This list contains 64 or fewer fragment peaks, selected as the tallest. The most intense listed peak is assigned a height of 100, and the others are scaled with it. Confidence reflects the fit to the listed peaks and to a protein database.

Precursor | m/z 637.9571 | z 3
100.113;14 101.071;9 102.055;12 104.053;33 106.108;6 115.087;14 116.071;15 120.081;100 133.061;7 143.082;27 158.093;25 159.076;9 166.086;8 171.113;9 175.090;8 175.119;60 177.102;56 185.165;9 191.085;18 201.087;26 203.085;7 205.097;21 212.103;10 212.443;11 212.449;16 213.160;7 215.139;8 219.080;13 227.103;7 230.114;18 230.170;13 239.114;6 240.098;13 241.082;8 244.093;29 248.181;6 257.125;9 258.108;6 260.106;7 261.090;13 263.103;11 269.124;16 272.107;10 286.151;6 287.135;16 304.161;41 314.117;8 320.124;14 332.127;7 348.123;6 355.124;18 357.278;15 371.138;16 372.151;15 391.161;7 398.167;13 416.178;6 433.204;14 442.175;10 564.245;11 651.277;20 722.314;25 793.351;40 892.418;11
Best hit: GFDQQMAELVAASMEER
Estimated confidence: firm, 99%
Theoretical neutral mass: 1910.8502 Da; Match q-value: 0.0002; Organism: Drosophila melanogaster; Neutral mass: 1910.849 Da; Stretches of unproven order: G1-F2, Q4-L9
Fragment assignments: 120.08 is imm F; 175.12 is y1; 177.10 is a2; 304.16 is y2; 793.35 is y7; 104.05 is imm M; 244.09 is DQ internal; 143.08 is AA internal; 201.09 is AE internal; 158.09 is y1-NH3; 722.31 is y6; 205.10 is b2; 651.28 is y5; 191.09 is SM-CO internal; 230.11 is AAS internal; 287.14 is y2-NH3; 372.15 is DQQ internal; 320.12 is b3; 433.20 is y3; 115.09 is AA-CO internal; 261.09 is ME internal; 219.08 is SM internal; 102.06 is imm E; 892.42 is y8; 564.25 is y4; 263.10 is FD internal; 212.10 is AAS-H2O internal; 257.13 is QQ internal; 159.08 is AS internal; 185.17 is LV-CO internal; 101.07 is imm Q; 171.11 is VA internal; 314.12 is MAE-H2O internal; 175.09 is MA-CO internal; 391.16 is FDQ internal; 332.13 is MAE internal; 203.09 is MA internal; 260.11 is QM internal; 213.16 is LV internal; 348.12 is SME internal; 416.18 is y3-NH3; 286.15 is y2-H2O

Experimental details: Species of origin: Drosophila melanogaster. Sample details: material: whole embryos; time: 3-5 h after egg laying (post-MZT); extract: iPOND streptavidin pull-down of EdU-labelled nascent chromatin; multiplexed conditions: EdU pulse and thymidine chase replicates. enzyme=trypsin. The fragments were produced by HCD.